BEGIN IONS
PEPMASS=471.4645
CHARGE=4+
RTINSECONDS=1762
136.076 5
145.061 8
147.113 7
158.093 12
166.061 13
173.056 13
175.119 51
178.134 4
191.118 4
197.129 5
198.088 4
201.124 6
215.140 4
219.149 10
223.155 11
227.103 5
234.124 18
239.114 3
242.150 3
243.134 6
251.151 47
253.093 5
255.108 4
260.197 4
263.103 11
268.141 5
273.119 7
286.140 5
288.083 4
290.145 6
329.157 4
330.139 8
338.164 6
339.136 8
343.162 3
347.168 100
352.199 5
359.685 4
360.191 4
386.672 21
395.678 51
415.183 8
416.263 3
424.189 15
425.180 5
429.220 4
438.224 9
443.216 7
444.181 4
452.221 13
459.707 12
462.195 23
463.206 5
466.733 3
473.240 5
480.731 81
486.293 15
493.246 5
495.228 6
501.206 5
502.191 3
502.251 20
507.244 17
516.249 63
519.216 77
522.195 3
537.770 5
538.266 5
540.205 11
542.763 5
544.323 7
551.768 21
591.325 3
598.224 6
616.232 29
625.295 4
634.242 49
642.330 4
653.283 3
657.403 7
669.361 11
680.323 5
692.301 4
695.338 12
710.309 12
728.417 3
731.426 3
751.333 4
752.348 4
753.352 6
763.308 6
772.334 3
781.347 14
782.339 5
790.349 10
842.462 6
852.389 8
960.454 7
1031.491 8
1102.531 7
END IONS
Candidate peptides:
- LHTGEHDLGAAFDGDGDR, probability 0.99
Modifications: none
Elemental formula: C78H115N25O30
Monoisotopic mass: 1881.8242 Da
Mass error: +2.5 ppm
Share of listed intensity explained: 68%
Cleavages seen: 15 of 17
Precursor neutral mass: 1881.829 Da
Fragment assignments:
145.061 → int DG-CO
158.093 → y1-NH3
173.056 → int DG
175.119 → y1
223.155 → a2
239.114 → int HT
242.150 → int LGA
251.151 → b2
253.093 → int HD
263.103 → int FD
273.119 → y2-NH3
286.140 → int DLG
288.083 → int DGD
290.145 → y2
329.157 → y3-H2O
330.139 → y3-NH3
338.164 → b6^2
347.168 → y3
352.199 → b3
386.672 → b7-H2O^2
395.678 → b7^2
425.180 → int HTGE
443.216 → b8-H2O^2
444.181 → y4-H2O
452.221 → b8^2
462.195 → y4
480.731 → b9^2
501.206 → y5-H2O
502.191 → y5-NH3
507.244 → b10-H2O^2
516.249 → b10^2
519.216 → y5
538.266 → b5
542.763 → b11-H2O^2
551.768 → b11^2
616.232 → y6-H2O
634.242 → y6
763.308 → y7-H2O
772.334 → b7-H2O
790.349 → b7
960.454 → b9
1031.491 → b10
1102.531 → b11

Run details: The proteins had been digested by trypsin. The fragments were produced by HCD.